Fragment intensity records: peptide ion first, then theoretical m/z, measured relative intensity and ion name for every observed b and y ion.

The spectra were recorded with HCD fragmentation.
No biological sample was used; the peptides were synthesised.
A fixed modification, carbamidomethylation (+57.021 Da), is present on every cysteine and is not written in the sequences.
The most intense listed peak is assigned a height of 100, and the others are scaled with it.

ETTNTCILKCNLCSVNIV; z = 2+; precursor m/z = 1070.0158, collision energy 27
231.17 10 y2
345.21 25 y3
444.28 11 y4
804.86 9 b13(2+)
820.35 8 b7
933.43 16 b8
954.93 38 b16(2+)
1011.48 100 b17(2+)
1206.60 13 y10
1448.69 13 b12

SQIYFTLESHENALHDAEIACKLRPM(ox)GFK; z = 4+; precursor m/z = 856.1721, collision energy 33
147.11 5 y1
176.10 1 y3(2+)
216.10 100 b2
294.18 2 y2
329.18 23 b3
351.20 2 y3
492.25 4 b4
551.28 2 y14(3+)
595.29 6 y5
596.97 2 y15(3+)
668.87 3 y11(2+)
739.37 2 y19(3+)
751.39 5 y6
768.90 5 y13(2+)
785.06 4 y20(3+)
814.07 4 y21(3+)
817.40 3 b14(2+)
826.42 5 y14(2+)
864.48 5 y7
894.78 4 y23(3+)
894.95 4 y15(2+)
928.46 12 y24(3+)
951.49 3 y16(2+)
977.48 17 y25(3+)
1031.84 12 y26(3+)
1044.03 3 y18(2+)
1069.52 6 b9
1069.53 6 y27(3+)
1108.55 5 y19(2+)
1152.60 4 y9
1177.08 4 y20(2+)
1220.60 7 y21(2+)
1223.64 5 y10
1285.12 4 y22(2+)

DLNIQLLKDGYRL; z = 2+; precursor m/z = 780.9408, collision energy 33
132.10 4 y1
229.12 44 b2
288.20 4 y2
343.16 100 b3
376.21 1 y6(2+)
451.27 4 y3
456.25 30 b4
489.29 4 y8(2+)
508.29 73 y4
553.32 12 y9(2+)
584.30 11 b5
609.86 22 y10(2+)
623.31 78 y5
666.89 24 y11(2+)
697.39 13 b6
715.39 7 b12(2+)
723.43 13 y12(2+)
751.41 49 y6
810.47 3 b7
864.49 51 y7
977.58 44 y8
1105.64 44 y9
1218.72 9 y10
1332.76 5 y11

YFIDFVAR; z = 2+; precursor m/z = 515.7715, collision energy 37
175.12 25 y1
246.16 7 y2
246.65 1 y4(2+)
311.14 20 b2
345.22 8 y3
492.29 79 y4
539.25 1 b4
607.32 71 y5
720.40 100 y6
867.47 28 y7

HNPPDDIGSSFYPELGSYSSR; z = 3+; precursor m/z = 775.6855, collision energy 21
175.12 17 y1
252.11 2 b2
262.15 3 y2
349.18 4 y3
395.18 3 b7(2+)
423.69 9 b8(2+)
467.21 6 b9(2+)
498.24 85 y9(2+)
510.72 5 b10(2+)
512.25 4 y4
561.24 5 b5
579.77 27 y10(2+)
584.26 12 b11(2+)
599.28 6 y5
656.30 32 y6
665.79 19 b12(2+)
714.31 3 b13(2+)
789.35 7 b7
835.38 6 b15(2+)
846.37 3 b8
863.89 3 b16(2+)
898.43 6 y8
933.41 3 b9
995.48 100 y9
1020.44 9 b10
1158.54 17 y10
1167.51 25 b11
1305.61 3 y11
1330.57 27 b12

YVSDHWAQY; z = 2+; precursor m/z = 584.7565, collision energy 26
182.08 58 y1
263.14 51 b2
310.14 13 y2
350.17 2 b3
381.18 2 y3
394.67 2 b6(2+)
430.19 5 b7(2+)
494.22 19 b8(2+)
503.22 1 y8(2+)
567.26 7 y4
602.26 7 b5
704.32 5 y5
788.34 12 b6
819.34 2 y6
859.37 54 b7
906.37 100 y7
987.43 64 b8
1005.44 11 y8

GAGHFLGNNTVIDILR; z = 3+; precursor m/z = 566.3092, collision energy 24
175.12 3 y1
288.20 3 y2
315.20 7 y5(2+)
323.15 1 b4
364.74 4 y6(2+)
401.29 7 y3
415.26 1 y7(2+)
434.71 7 b9(2+)
470.21 2 b5
472.28 1 y8(2+)
485.23 37 b10(2+)
516.31 25 y4
529.30 1 y9(2+)
534.76 8 b11(2+)
583.30 6 b6
629.40 100 y5
640.32 3 b7
648.82 2 b13(2+)
728.47 38 y6
754.36 7 b8
756.42 2 y13(2+)
829.51 4 y7
868.41 5 b9
969.45 8 b10
1068.52 4 b11

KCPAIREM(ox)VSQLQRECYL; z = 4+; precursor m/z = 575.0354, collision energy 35
132.10 100 y1
289.13 61 b2
295.17 21 y2
334.83 4 b8(3+)
396.87 11 b10(3+)
428.23 9 b7(2+)
501.75 22 b8(2+)
551.28 22 b9(2+)
570.31 4 b5
594.80 13 b10(2+)
614.98 6 b15(3+)
637.99 13 y15(3+)
658.83 19 b11(2+)
668.33 40 b16(3+)
715.37 4 b12(2+)
722.68 6 b17(3+)
740.34 15 y5
868.40 15 y6
956.47 11 y15(2+)
981.48 8 y7

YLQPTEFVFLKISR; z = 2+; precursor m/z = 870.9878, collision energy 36
175.12 21 y1
262.15 6 y2
277.15 21 b2
375.24 7 y3
405.21 7 b3
503.33 21 y4
505.31 5 y8(2+)
616.41 9 y5
668.88 9 y11(2+)
763.48 45 y6
862.55 23 y7
1009.62 34 y8
1138.66 15 y9
1239.71 24 y10
1336.76 100 y11

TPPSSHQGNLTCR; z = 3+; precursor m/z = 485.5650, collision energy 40
175.12 85 y1
199.11 47 b2
436.20 33 y3
493.24 28 y8(2+)
536.75 23 y9(2+)
580.27 31 y10(2+)
628.79 85 y11(2+)
663.32 20 y5
720.35 100 y6
848.40 79 y7